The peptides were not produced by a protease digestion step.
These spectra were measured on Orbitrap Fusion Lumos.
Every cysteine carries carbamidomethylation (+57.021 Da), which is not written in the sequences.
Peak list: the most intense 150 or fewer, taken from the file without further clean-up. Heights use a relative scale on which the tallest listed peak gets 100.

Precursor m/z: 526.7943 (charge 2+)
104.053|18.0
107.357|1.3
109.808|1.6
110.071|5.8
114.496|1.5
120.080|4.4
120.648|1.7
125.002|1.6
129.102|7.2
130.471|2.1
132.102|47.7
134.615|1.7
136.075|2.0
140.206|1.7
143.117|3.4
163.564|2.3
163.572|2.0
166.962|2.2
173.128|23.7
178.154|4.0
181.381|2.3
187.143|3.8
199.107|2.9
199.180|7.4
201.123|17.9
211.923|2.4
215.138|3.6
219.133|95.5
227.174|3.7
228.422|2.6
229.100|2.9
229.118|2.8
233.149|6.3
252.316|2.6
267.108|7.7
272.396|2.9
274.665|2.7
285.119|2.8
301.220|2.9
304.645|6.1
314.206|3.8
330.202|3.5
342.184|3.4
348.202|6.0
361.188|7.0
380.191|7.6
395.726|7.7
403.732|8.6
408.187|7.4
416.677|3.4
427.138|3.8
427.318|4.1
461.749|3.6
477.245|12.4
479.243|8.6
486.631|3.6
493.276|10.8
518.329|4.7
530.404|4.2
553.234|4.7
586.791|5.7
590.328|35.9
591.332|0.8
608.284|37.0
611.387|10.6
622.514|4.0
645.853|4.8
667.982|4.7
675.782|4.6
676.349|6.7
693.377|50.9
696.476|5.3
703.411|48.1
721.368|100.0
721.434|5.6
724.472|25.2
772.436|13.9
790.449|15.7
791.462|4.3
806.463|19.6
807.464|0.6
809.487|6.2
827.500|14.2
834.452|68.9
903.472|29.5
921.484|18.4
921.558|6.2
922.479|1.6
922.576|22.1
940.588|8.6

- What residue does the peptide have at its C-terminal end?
  Leucine or isoleucine (L/I).

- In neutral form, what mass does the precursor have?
  Neutral mass = 2 × (m/z − 1.00728) = 1051.574 Da.

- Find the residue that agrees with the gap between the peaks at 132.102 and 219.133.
  Difference 87.031, in line with serine (S) (residue mass 87.032).

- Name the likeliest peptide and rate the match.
  MPIHELLSL (prob. 99%)

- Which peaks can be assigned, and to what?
  Imm-M = 104.053, Imm-H = 110.071, y1+ = 132.102, internal-LL-CO = 199.180, y2-H2O+ = 201.123, y2+ = 219.133, internal-LL = 227.174, b2+ = 229.100, internal-HE = 267.108, b5++ = 304.645, y3-H2O+ = 314.206, b3+ = 342.184, internal-PIH = 348.202, b6++ = 361.188, internal-IHE = 380.191, internal-PIHE = 477.245, b4+ = 479.243, internal-IHEL = 493.276, internal-PIHEL = 590.328, internal-PIHEL iso1 = 591.332, b5+ = 608.284, a6+ = 693.377, internal-PIHELL = 703.411, b6+ = 721.368, b7+ = 834.452, b8-H2O+ = 903.472, b8+ = 921.484

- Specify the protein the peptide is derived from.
  Mesoderm induction early response protein 1 (MIER1, Q8N108, Homo sapiens), residues 64 to 72.

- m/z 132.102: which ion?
  m/z 132.102 is labelled y1+, which refers to the last residue (L), charge 1+.

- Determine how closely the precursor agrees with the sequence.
  Error in ppm: +0.4 (calculated m/z 526.7941).